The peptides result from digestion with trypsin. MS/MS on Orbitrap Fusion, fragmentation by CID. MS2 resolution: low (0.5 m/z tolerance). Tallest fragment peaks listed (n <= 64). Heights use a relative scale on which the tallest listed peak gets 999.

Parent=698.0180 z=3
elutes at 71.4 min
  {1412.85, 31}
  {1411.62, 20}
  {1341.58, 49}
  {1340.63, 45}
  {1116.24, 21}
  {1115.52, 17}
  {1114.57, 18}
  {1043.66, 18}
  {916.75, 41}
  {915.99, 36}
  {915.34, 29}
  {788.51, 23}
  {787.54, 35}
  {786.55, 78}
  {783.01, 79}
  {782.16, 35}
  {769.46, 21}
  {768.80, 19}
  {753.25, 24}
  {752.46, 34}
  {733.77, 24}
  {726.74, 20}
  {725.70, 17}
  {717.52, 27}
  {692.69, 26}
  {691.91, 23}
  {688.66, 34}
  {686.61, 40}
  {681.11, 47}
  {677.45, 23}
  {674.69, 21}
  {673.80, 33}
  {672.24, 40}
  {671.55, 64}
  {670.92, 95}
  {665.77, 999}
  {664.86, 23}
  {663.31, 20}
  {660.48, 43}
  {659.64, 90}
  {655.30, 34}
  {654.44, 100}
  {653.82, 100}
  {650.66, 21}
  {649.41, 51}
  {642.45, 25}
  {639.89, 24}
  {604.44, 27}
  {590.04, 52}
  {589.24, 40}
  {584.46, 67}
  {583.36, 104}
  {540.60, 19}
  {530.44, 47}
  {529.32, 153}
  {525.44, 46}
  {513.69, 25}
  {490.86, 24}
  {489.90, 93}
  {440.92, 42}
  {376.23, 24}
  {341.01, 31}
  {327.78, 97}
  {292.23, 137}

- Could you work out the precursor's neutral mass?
  A neutral mass of 2091.032 Da follows from (m/z − 1.00728) × 3.

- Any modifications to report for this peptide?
  Yes. Modification(s): a TMT 6/10/11-plex tag on the N-terminus and phosphorylation on T3.

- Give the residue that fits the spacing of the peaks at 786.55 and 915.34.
  Peak-to-peak difference 128.79; matches glutamate (E), residue mass 129.04.

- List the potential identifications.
  [+229.1629]-RNT[+79.9663]APEAQESGLPSGLR
P(correct): 0.99
Close rivals: nothing close

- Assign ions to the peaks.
  529.32 (y5+); 642.45 (y6+); 786.55 (y8+); 915.34 (y9+); 1043.66 (y10+); 1114.57 (y11+); 1340.63 (y13+); 670.92 (y13++); 1411.62 (y14+); 752.46 (b4+); 489.90 (b6++); 589.24 (b8++); 653.82 (b9++); 583.36 (b3-H3PO4+); 663.31 (b3-H2O+); 292.23 (b3-H3PO4++); 327.78 (b4-H3PO4++); 376.23 (b5-H3PO4++); 440.92 (b6-H3PO4++); 665.77 (prec-H3PO4+++); 530.44 (y5+ isotope); 787.54 (y8+ isotope)